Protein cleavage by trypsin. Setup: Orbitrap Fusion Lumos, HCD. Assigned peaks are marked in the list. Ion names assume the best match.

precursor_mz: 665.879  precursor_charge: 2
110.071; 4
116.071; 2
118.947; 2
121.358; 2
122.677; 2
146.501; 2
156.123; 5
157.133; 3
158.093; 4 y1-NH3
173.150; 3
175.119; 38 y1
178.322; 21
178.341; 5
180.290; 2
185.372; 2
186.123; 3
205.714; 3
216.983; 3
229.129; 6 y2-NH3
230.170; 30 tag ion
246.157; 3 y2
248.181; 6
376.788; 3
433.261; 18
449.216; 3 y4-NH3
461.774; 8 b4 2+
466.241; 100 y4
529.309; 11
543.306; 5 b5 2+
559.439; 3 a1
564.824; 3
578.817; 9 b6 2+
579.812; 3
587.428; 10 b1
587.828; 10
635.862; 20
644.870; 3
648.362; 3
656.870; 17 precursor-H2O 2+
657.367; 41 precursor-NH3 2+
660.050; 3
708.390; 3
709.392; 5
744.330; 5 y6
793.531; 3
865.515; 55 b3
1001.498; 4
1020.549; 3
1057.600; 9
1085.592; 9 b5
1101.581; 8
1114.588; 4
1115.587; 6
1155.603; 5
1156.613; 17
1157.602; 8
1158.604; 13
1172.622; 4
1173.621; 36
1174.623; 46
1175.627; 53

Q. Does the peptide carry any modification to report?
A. Yes, specifically a TMT 6/10/11-plex tag on the N-terminus and a TMT 6/10/11-plex tag on K1.

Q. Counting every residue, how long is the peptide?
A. Number of residues: 7.

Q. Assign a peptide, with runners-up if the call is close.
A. (tmt)-K(tmt)YDGYAR
Assignment confidence: strong, 85%

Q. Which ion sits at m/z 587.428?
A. The signal at m/z 587.428 corresponds to b1, namely the first residue (K), charge 1+.

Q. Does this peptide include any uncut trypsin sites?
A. 1: after K1.

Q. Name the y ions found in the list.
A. y1, y2, y4 and y6.

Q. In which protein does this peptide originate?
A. Unconventional myosin-Ie (MYO1E, Q12965), residues 694 to 700.